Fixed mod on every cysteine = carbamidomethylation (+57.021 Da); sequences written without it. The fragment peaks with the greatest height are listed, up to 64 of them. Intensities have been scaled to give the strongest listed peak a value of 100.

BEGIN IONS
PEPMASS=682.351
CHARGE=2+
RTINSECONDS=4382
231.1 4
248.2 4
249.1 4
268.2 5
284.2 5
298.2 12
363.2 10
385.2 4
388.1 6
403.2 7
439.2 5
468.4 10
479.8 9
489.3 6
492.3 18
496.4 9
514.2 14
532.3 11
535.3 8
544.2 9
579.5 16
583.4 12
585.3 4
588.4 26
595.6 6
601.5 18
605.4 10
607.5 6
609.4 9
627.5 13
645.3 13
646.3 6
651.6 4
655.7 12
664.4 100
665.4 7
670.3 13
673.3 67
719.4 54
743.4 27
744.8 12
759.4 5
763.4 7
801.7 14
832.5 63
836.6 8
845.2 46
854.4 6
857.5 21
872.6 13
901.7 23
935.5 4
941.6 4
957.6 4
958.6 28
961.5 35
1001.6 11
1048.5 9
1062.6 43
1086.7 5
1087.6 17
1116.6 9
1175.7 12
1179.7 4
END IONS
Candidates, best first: {"STLTEINIEDTK": "99%"}
Modified residues: none; Elemental formula: C57H98N14O24; Theoretical neutral mass: 1362.6878 Da; Explained intensity: 47%; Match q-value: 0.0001; From protein: Biotin carboxyl carrier protein of acetyl-CoA carboxylase (accB, A0A0H3K8R5); Protein positions: 16-27; Taxon: Staphylococcus aureus
What each peak is: 673.3 precursor-H2O++, 832.5 y7+, 719.4 y6+, 1062.6 y9+, 961.5 y8+, 588.4 y10++ or y5-NH3+, 492.3 y4+, 579.5 y10-H2O++, 514.2 b5-H2O+, 645.3 b6+, 872.6 b8+, 1175.7 y10+, 532.3 b5+, 1001.6 b9+, 363.2 y3+, 605.4 y5+, 1116.6 b10+, 403.2 b4+, 646.3 b6+ isotope, 759.4 b7+, 284.2 b3-H2O+, 248.2 y2+, 231.1 y2-NH3+, 385.2 b4-H2O+

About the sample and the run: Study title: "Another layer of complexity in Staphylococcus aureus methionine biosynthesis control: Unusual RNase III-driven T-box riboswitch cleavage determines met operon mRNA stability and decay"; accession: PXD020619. The sample material stems from Staphylococcus aureus subsp. aureus str. Newman. The protease here was trypsin. Spectra were acquired by CID fragmentation. Fragment masses are of low resolution, good to about 0.5 m/z.